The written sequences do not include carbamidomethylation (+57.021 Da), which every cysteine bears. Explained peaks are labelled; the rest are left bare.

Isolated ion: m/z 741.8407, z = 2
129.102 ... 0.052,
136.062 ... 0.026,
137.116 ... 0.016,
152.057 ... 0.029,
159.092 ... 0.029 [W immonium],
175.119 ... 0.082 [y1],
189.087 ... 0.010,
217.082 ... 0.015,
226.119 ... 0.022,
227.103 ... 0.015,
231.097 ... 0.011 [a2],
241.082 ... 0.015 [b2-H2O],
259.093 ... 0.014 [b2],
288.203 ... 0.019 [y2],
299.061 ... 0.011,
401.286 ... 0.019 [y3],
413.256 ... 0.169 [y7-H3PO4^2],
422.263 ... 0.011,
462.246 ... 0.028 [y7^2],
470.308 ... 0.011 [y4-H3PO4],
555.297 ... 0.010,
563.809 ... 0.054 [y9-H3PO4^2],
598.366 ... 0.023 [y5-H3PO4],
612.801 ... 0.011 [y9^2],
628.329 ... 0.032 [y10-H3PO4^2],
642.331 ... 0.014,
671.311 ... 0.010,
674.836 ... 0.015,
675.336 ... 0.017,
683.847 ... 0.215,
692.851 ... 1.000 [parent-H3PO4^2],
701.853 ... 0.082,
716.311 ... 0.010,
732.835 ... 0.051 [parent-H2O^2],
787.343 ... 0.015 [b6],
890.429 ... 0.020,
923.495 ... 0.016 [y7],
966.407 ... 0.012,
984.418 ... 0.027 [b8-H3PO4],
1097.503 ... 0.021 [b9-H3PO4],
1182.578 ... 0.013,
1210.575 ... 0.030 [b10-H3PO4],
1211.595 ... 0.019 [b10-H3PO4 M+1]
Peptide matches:
  EEWDARQS[Phospho]IIR, probability 99%
Formula: C60H96N19O23P
Theoretical neutral mass: 1481.6664 Da
Precursor mass error: +0.3 ppm
Cleavages seen: 6 of 10
Protein: ADP-ribosylation factor-like protein 6-interacting protein 4 (ARL6IP4, Q66PJ3)
Protein positions: 175-185
Taxon: Homo sapiens
Measured neutral mass: 1481.667 Da

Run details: Sample organism: Homo sapiens. Instrument used: Orbitrap Fusion.